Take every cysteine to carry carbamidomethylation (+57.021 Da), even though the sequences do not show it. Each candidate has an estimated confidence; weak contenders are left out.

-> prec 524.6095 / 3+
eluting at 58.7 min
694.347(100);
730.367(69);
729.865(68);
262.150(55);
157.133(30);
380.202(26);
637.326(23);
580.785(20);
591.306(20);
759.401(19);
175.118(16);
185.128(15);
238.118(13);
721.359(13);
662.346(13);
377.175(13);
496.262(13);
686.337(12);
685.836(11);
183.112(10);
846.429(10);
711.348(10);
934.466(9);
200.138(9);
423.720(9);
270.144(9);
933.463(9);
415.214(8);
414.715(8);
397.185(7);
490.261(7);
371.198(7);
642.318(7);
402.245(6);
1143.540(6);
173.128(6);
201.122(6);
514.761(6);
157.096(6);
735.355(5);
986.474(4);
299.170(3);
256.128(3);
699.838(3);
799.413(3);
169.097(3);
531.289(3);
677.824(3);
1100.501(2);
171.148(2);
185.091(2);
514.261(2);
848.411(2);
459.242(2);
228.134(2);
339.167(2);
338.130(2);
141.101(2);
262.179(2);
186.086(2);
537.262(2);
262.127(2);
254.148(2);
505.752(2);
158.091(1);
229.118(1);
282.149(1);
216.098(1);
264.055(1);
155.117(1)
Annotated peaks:
- 175.118: y1 +R
- 402.245: y3 +NL
- 531.289: y4 +E
- 459.242: y7++ +TRE
- 580.785: y9++ +DQ
- 637.326: y10++ +L
- 694.347: y11++ +N
- 729.865: y12++ +A
- 185.128: b2 +LA
- 299.170: b3 +N
- 158.091: y1-NH3
- 514.261: y4-NH3
- 642.318: y5-H2O
- 514.761: y8-NH3++
- 1143.540: y9-NH3
- 685.836: y11-NH3++
- 721.359: y12-NH3++
- 157.133: a2
- 186.086: int AN
- 200.138: int NL-CO
- 201.122: int LD-CO
- 228.134: int NL
- 229.118: int LD
- 686.337: y11-NH3++ isotope
- 730.367: y12++ isotope
Peptide matches: {"LANLDQTREENLR": "very strong, 99%"}
PTMs: none
Molecular formula: C64H110N22O24
Calculated mass: 1570.8063 Da
Precursor mass error: +0.2 ppm
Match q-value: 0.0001
From protein: ATP synthase subunit b (atpF, Q6MGM3)
Protein's organism: Bdellovibrio bacteriovorus

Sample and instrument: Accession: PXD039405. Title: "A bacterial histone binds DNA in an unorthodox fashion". Sample conditions: organism: Bdellovibrio bacteriovorus; material: cells; extract: whole cell extract; method: Q Exactive, HCD, 120 min gradient. The enzyme used for digestion was trypsin. Fragmentation: HCD.